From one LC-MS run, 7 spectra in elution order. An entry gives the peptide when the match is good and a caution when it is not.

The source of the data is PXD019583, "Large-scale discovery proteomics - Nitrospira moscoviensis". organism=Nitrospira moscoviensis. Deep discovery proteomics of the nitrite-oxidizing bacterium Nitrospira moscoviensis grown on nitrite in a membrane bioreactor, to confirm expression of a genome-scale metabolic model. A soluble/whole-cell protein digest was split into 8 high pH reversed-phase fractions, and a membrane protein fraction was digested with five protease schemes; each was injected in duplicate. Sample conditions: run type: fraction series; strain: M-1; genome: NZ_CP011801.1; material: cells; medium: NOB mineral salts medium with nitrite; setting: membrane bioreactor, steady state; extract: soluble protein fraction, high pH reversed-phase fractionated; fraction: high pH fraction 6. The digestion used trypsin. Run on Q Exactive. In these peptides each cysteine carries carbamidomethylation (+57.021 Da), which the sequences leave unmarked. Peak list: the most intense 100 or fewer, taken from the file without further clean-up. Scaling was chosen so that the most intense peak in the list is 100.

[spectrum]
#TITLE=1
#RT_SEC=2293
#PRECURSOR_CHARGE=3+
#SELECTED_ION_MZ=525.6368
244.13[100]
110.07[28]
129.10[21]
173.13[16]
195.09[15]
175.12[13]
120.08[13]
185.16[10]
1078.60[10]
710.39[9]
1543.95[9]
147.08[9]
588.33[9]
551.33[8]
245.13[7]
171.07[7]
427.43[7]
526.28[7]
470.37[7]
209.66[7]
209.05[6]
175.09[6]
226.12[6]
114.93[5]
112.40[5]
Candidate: KTGLPPGTLVHIGER
Confidence: 90%
Mods: none
Elemental formula: C70H119N21O20
Identified fragments:
ion	m/z
immonium H	110.07
y1	175.12
y11++	588.33
y6	710.39
y10	1078.60

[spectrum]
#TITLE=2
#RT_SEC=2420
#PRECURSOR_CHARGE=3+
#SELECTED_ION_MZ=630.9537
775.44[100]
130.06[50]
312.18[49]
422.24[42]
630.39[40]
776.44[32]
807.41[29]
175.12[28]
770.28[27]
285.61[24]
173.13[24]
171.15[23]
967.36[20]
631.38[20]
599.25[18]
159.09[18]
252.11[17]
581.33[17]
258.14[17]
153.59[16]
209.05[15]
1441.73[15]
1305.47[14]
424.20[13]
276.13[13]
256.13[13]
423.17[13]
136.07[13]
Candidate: NHGNM[+15.9949]AEAGSVAWQFQK
Confidence: 90%
Mods: oxidation on M5
Elemental formula: C81H119N25O26S
Identified fragments:
ion	m/z
immonium W	159.09
b2	252.11
y2-NH3	258.14
b5++	285.61
y3	422.24
b4	423.17
b7	770.28
y6	807.41
b10-H2O	967.36

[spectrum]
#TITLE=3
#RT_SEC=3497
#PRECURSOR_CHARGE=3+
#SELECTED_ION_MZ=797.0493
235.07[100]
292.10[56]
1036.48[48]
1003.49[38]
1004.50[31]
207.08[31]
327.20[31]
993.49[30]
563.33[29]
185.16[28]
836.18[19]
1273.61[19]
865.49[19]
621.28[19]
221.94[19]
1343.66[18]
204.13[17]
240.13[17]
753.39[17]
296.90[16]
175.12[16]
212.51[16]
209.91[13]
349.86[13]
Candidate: M[+15.9949]SGLGGQGAVTAAHVMAMAANKDGK
Confidence: 60%
Identified fragments:
ion	m/z
y2	204.13
a2	207.08
b2	235.07
b3	292.10
y10	1036.48
y13	1343.66

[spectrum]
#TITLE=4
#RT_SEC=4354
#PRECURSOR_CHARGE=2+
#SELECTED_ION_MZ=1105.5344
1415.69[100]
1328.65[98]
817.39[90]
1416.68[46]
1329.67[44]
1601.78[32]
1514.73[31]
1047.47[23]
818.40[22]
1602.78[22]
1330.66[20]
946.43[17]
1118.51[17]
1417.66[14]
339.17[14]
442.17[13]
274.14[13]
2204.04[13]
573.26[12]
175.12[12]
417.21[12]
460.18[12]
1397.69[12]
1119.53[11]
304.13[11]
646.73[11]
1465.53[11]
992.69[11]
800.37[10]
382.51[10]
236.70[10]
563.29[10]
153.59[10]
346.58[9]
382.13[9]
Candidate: SSSFSLSVSPIATEPGTGAMQR
Confidence: 90%
Mods: none
Elemental formula: C93H152N26O34S
Identified fragments:
ion	m/z
y1	175.12
int. SVS	274.14
y8-NH3	800.37
y8	817.39
y8 13C	818.40
y9	946.43
y10	1047.47
y11	1118.51
y13	1328.65
y14	1415.69
y15	1514.73
y16	1601.78
y16 13C	1602.78

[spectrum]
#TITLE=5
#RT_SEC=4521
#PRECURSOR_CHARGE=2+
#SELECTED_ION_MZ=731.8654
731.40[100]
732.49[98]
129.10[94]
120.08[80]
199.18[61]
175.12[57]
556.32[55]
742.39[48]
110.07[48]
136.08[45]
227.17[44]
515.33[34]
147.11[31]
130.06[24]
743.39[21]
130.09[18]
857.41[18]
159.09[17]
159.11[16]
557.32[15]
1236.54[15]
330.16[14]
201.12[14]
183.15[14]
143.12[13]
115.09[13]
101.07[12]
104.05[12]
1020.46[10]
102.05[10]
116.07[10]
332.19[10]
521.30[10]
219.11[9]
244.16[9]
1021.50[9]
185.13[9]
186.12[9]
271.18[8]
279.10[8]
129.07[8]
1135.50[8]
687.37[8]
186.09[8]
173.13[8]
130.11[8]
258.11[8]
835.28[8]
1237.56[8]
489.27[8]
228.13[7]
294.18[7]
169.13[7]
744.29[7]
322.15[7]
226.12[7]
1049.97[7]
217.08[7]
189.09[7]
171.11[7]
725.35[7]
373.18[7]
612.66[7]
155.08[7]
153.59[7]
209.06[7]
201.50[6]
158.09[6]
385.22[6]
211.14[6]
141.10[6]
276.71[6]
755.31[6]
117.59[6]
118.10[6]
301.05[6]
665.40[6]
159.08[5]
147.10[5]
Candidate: LLTDYDWPGNIR
Confidence: 99%
Mods: none
Elemental formula: C67H99N17O20
Identified fragments:
ion	m/z
immonium Y	136.08
y1-NH3	158.09
immonium W	159.09
y1	175.12
a2	199.18
b2	227.17
y2-NH3	271.18
int. LTD	330.16
y3-NH3	385.22
y5	556.32
y5 13C	557.32
y6	742.39
y6 13C	743.39
y7	857.41
y8	1020.46
y9	1135.50
y10	1236.54
y10 13C	1237.56

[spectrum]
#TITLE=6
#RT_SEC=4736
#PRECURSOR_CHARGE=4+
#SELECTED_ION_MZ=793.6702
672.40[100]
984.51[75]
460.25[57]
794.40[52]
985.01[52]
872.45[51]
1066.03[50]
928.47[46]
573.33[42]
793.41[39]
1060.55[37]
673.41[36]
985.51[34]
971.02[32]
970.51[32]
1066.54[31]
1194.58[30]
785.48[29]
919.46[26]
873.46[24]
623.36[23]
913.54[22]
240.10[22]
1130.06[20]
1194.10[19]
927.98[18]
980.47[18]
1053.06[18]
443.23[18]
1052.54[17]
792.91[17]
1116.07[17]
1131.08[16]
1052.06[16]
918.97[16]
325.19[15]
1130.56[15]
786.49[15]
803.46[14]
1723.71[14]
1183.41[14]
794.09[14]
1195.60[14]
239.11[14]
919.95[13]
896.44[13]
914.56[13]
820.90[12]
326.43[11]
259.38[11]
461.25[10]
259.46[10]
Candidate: YRPIVQDPDSERPSITLYQQIVLPTSR
Confidence: 90%
Mods: none
Elemental formula: C141H227N39O44
Identified fragments:
ion	m/z
y4-NH3	443.23
y4	460.25
y4 13C	461.25
y5	573.33
y6	672.40
y6 13C	673.41
y7	785.48
y7 13C	786.49
b14++	820.90
b7	872.45
b7 13C	873.46
y8	913.54
b16-H2O++	918.97
b16-NH3++	919.46
b16++	927.98
b17++	984.51
b17++ 13C	985.01
b17++ 13C2	985.51
b18++	1066.03
b18++ 13C	1066.54
b19++	1130.06
b19++ 13C	1130.56
b20++	1194.10

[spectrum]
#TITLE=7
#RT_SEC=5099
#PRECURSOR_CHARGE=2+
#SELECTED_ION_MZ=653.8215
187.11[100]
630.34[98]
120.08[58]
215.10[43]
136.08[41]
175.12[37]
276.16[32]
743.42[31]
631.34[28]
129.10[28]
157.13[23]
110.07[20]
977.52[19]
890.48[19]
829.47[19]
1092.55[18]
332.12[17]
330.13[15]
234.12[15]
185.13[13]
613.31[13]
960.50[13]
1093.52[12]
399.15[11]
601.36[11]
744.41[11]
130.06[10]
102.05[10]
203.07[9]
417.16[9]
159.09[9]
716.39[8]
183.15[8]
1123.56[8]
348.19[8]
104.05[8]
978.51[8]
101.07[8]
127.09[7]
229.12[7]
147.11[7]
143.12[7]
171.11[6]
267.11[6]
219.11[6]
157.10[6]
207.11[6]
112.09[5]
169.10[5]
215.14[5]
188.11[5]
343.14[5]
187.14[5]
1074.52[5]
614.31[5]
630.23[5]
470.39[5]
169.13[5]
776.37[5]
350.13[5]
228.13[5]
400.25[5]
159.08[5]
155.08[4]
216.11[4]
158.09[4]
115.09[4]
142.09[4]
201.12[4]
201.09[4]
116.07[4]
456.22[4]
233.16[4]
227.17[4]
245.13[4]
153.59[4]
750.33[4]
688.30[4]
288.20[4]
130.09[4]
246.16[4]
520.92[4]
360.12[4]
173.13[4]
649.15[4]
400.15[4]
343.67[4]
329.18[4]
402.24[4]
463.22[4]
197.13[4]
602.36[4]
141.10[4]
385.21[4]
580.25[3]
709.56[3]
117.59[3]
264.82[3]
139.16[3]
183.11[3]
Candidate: DVDSFLPMNLR
Confidence: 99%
Mods: none
Elemental formula: C57H91N15O18S
Identified fragments:
ion	m/z
immonium M	104.05
immonium R-NH3	112.09
immonium F	120.08
y1-NH3	158.09
y1	175.12
a2	187.11
a2 13C	188.11
int. DS	203.07
b2	215.10
b2 13C	216.11
int. NL	228.13
y2	288.20
b3	330.13
int. DSF-H2O	332.12
int. SFL	348.19
int. DSF	350.13
b4-H2O	399.15
b4-H2O 13C	400.15
y3	402.24
b4	417.16
y5-NH3	613.31
y5-NH3 13C	614.31
y5	630.34
y5 13C	631.34
y6	743.42
y7	890.48
y8-NH3	960.50
y8	977.52
y9	1092.55